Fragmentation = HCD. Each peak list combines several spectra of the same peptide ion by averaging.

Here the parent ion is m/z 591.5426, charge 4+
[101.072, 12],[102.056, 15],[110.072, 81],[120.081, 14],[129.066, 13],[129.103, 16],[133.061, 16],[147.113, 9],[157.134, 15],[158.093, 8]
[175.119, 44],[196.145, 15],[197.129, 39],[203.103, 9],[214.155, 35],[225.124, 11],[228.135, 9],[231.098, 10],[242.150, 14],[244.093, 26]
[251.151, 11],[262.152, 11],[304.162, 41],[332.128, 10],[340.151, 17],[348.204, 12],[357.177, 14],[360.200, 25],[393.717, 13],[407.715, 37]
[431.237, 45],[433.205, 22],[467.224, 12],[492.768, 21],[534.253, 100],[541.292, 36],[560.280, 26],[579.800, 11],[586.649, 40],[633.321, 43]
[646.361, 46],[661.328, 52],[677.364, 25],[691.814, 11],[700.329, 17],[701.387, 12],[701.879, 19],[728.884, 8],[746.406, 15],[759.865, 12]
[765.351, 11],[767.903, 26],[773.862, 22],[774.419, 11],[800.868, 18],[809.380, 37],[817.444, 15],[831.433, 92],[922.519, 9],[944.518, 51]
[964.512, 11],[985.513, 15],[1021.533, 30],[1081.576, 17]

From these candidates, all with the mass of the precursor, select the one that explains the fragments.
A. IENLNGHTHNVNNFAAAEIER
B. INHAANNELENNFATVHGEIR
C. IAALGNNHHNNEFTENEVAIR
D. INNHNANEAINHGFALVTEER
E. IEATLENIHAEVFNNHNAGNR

D, namely INNHNANEAINHGFALVTEER.

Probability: 99%
What each peak is:
mz,ion
102.056,imm. E
110.072,imm. H
120.081,imm. F
158.093,y1-NH3
175.119,y1
228.135,b2
304.162,y2
433.205,y3
467.224,b13 3+
534.253,y4
579.800,y10 2+
633.321,y5
691.814,b13-NH3 2+
700.329,b13 2+
728.884,y13 2+
746.406,y6
765.351,b14-NH3 2+
773.862,b14 2+
800.868,b15-NH3 2+
809.380,b15 2+
817.444,y7
964.512,y8
1021.533,y9